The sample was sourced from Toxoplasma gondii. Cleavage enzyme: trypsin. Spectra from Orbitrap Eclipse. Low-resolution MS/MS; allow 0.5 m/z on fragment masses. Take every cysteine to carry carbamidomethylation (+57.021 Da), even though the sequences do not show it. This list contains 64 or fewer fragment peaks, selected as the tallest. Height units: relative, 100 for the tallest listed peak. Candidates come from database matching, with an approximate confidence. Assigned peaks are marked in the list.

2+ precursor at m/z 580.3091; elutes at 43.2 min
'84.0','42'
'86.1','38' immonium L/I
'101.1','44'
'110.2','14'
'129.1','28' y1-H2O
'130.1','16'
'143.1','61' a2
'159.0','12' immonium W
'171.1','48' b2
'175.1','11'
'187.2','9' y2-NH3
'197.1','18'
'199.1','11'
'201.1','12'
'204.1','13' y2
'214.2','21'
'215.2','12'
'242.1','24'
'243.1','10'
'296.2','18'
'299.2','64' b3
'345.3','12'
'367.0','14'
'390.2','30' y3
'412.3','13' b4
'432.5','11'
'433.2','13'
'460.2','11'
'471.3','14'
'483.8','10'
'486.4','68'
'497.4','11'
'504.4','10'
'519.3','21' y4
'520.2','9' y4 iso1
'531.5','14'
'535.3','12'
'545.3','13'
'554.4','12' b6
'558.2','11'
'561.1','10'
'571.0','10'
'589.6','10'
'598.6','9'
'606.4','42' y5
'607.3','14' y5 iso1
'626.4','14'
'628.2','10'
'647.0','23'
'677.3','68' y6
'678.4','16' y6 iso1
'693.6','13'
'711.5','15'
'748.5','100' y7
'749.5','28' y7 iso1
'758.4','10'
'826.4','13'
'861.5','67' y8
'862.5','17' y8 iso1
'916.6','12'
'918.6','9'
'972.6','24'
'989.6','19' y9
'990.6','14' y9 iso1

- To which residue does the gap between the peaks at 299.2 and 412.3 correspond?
  They sit 113.1 apart, and that matches leucine or isoleucine (L/I) (residue mass 113.1).

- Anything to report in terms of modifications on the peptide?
  None to report.

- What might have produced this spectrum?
  AVQLAASEWGK
Certainty: very high